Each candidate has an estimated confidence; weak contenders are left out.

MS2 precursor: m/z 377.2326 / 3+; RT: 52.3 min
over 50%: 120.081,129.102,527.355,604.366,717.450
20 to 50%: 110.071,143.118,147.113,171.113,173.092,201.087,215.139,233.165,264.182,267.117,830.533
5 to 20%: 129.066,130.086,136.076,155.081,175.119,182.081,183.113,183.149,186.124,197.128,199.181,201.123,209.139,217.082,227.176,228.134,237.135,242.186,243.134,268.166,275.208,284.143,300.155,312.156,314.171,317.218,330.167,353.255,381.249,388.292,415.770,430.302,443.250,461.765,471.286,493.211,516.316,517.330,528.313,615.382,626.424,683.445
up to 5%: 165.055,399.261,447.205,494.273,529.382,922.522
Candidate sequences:
  VAEILSEIKK - 99%
Mods: none; Explained intensity: 36%; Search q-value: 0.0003; Precursor neutral mass: 1128.676 Da
Fragment matches: 604.366 y5, 717.450 y6, 129.102 y1-H2O, 143.118 a2, 147.113 y1, 171.113 b2, 830.533 y7, 275.208 y2, 130.086 y1-NH3, 330.167 int. LSE, 388.292 y3, 471.286 y8-H2O++, 314.171 int. AEI, 300.155 b3, 443.250 int. EILS, 517.330 y4, 312.156 int. LSE-H2O, 415.770 y7++

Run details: Proteolysis was carried out with trypsin. Instrument and fragmentation method: Orbitrap Exploris 480, HCD.